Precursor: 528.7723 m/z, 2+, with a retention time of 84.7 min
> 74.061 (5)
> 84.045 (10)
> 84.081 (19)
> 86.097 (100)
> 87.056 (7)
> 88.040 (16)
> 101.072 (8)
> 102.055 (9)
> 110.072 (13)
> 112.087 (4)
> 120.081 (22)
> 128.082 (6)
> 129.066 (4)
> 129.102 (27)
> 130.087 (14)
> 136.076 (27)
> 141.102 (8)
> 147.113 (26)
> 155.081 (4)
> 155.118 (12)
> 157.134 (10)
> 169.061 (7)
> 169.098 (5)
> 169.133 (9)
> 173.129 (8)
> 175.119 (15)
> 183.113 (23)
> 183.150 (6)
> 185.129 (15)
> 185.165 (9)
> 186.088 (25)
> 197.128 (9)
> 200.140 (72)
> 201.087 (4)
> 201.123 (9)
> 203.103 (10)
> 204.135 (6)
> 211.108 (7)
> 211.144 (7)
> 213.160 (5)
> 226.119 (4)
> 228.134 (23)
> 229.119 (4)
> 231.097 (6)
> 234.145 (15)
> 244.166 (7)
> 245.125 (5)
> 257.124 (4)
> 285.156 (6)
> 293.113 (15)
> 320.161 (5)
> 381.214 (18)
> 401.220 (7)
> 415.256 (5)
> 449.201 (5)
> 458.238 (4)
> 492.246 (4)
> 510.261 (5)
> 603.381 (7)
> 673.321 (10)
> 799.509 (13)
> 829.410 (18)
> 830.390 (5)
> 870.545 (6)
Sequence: NLGVYEFSK, firm, 99%
Modifications: none; Molecular formula: C49H73N11O15; Monoisotopic mass: 1055.5288 Da; Precursor error: +1.2 ppm; Intensity explained: 58%; Bonds covered: 7 of 8; Organism: Caenorhabditis elegans; Precursor neutral mass: 1055.530 Da
Peak assignments:
| m/z | ion |
|---|---|
| 147.113 | y1 |
| 234.145 | y2 |
| 381.214 | y3 |
| 510.261 | y4 |
| 673.321 | y5 |
| 829.410 | y7 |
| 228.134 | b2 |
| 285.156 | b3 |
| 129.102 | y1-H2O |
| 130.087 | y1-NH3 |
| 492.246 | y4-H2O |
| 211.108 | b2-NH3 |
| 87.056 | a1 |
| 200.140 | a2 |
| 293.113 | internal-YE |
| 320.161 | internal-GVY |
| 449.201 | internal-GVYE |
| 84.045 | immonium E-H2O |
| 84.081 | immonium K-NH3 |
| 86.097 | immonium L/I |
| 102.055 | immonium E |
| 120.081 | immonium F |
| 136.076 | immonium Y |

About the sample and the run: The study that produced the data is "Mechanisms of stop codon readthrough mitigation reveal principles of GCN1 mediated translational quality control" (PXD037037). The study's record names Caenorhabditis elegans and Homo sapiens. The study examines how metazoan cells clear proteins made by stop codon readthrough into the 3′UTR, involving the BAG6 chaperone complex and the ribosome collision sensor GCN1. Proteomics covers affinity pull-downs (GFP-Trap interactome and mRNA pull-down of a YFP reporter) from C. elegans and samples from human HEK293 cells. Proteolysis was carried out with trypsin. Recorded with HCD fragmentation (instrument: Q Exactive HF).